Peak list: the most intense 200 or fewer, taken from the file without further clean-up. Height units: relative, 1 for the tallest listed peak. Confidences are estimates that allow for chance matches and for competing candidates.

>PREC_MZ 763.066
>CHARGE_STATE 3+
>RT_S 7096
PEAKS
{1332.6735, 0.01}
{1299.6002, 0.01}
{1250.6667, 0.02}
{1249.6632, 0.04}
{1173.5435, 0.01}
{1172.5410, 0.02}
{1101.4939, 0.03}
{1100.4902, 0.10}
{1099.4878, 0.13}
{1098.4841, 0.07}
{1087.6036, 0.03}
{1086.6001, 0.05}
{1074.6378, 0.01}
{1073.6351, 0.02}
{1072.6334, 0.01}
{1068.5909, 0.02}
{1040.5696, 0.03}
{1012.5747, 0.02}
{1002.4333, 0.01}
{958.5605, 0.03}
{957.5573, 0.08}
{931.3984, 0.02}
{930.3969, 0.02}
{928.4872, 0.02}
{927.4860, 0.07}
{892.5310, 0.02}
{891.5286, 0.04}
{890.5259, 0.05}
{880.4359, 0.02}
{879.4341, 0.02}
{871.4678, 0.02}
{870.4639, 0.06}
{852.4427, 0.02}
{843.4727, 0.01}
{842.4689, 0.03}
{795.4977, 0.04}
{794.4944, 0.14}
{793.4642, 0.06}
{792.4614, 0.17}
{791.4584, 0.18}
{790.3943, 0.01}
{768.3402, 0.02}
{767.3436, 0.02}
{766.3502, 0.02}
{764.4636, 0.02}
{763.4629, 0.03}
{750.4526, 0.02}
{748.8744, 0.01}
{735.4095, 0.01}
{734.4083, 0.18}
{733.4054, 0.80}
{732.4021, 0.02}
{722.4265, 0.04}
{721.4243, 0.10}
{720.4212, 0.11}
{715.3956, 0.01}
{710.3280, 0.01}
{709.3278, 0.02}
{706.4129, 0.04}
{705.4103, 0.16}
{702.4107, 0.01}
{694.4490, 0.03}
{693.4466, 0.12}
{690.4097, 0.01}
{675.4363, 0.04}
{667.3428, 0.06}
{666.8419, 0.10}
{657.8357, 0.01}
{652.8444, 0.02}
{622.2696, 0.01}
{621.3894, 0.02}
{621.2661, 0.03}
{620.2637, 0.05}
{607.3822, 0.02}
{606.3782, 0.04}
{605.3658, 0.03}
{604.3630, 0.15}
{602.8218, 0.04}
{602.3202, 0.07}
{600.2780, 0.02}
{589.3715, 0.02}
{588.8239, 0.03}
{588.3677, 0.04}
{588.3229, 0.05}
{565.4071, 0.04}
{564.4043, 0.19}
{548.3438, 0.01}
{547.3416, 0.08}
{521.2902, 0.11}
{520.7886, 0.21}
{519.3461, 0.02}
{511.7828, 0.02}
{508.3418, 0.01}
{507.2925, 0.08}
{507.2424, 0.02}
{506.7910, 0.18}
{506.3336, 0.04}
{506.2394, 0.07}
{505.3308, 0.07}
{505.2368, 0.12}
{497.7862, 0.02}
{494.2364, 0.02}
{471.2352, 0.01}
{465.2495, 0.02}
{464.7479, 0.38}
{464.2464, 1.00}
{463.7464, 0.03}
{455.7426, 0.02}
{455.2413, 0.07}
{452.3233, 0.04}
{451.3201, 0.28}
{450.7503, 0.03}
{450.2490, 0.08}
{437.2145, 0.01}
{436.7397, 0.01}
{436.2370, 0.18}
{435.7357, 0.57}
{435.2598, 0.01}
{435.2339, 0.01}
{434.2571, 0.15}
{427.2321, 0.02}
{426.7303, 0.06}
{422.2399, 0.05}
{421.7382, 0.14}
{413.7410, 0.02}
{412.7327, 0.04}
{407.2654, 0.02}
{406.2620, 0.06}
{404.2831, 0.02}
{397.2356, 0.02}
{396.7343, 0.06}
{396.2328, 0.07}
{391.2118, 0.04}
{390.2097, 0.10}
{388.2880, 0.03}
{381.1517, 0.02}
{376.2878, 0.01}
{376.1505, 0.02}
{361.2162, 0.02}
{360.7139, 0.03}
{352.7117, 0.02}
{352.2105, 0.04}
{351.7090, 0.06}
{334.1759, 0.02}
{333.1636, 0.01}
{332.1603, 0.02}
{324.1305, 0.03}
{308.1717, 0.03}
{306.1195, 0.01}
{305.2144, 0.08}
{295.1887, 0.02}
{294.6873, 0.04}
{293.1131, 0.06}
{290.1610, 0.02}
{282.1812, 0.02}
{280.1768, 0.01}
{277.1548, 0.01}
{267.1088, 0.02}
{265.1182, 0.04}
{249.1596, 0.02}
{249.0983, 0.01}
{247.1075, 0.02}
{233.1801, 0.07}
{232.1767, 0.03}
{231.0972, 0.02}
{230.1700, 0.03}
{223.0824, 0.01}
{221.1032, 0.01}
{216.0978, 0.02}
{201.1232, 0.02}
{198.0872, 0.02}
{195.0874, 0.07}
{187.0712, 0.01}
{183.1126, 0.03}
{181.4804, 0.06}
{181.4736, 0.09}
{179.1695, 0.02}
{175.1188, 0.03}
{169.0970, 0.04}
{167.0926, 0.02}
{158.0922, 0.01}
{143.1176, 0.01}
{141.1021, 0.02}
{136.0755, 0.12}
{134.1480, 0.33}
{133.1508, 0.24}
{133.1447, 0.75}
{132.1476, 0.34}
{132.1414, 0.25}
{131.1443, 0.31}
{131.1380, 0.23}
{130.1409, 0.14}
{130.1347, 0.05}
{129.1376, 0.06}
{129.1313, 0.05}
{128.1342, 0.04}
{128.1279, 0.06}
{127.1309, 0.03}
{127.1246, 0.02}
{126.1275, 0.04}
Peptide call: [TMTpro]-TVTNAVVTVPAYFN[Deamidated]DSQR
Conf.: probable, 90%
Mods: a TMTpro tag on the N-terminus and deamidation on N14
Formula: C95[13C]7H160N24[15N]2O33
Calculated mass: 2286.1817 Da
Intensity explained: 35%
Bond coverage: 12 of 17
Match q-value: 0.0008
Order not fixed by the main ion series: V7-V9, P10-A11, Y12-F13, S16-Q17
Peak assignments:
mz,ion
175.1188,y1
390.2097,y3
505.2368,y4
620.2637,y5
930.3969,y7
1098.4841,y9
748.8744,y13++
406.2620,b1
505.3308,b2
606.3782,b3
720.4212,b4
791.4584,b5
890.5259,b6
158.0922,y1-NH3
588.3677,b3-H2O
702.4107,b4-H2O
1072.6334,b8-H2O
763.4629,a5
136.0755,Imm-Y
305.2144,whole tag
126.1275,reporter ion
127.1246,reporter ion
127.1309,reporter ion
128.1279,reporter ion
128.1342,reporter ion
129.1313,reporter ion
129.1376,reporter ion
130.1347,reporter ion
130.1409,reporter ion
131.1380,reporter ion
131.1443,reporter ion
132.1414,reporter ion
132.1476,reporter ion
133.1447,reporter ion
133.1508,reporter ion
134.1480,reporter ion
391.2118,y3 13C
407.2654,b1 13C
506.2394,y4 13C
506.3336,b2 13C
507.2424,y4 13C2
589.3715,b3-H2O 13C
607.3822,b3 13C
621.2661,y5 13C
622.2696,y5 13C2
721.4243,b4 13C
722.4265,b4 13C2
764.4636,a5 13C
792.4614,b5 13C
793.4642,b5 13C2
891.5286,b6 13C
892.5310,b6 13C2
931.3984,y7 13C

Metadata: The study's record names Homo sapiens and Mus musculus. Sample conditions: run type: fraction series; material: hippocampus; tmt channels: wild type and Crbn knockout mice (4 each); fraction: 10. Proteolytic enzyme: trypsin. MS2 spectra: HCD, acquired on Orbitrap Eclipse.